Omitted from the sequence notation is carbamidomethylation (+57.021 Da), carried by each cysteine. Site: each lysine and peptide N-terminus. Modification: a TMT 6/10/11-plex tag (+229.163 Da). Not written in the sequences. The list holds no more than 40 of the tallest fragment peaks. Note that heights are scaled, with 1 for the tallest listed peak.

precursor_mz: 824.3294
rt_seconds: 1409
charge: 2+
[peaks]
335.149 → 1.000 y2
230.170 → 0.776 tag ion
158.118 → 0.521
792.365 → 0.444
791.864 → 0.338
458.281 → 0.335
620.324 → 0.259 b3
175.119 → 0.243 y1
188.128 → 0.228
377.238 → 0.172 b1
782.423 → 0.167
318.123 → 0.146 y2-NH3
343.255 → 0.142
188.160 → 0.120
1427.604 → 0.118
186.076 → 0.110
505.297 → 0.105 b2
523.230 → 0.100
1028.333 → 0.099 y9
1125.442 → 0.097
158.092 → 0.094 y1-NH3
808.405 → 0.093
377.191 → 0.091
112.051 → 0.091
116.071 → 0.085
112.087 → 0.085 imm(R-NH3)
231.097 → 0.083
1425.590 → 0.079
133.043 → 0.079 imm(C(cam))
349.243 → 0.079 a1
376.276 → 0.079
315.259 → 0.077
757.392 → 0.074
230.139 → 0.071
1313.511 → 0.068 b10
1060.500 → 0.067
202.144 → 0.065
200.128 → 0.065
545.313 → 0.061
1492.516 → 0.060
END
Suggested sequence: FQDCCSGGGDCR 90%
Calculated monoisotopic mass: 1646.6439 Da
Matched intensity: 45%
Bonds covered: 5 of 11
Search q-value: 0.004
Taxon: Mus musculus
Measured neutral mass: 1646.644 Da

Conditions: The sample was sourced from Mus musculus. Conditions of this sample: strain: C57BL/6 background; material: tibialis anterior muscle; health: mixed: healthy and Duchenne muscular dystrophy models; time: 16 weeks of age; multiplexed genotypes: wild type, mdx, mdx52 (3 mice each); fraction: IEF fraction 19. Enzyme used for proteolysis: trypsin. Instrument: Q Exactive; fragmentation: HCD.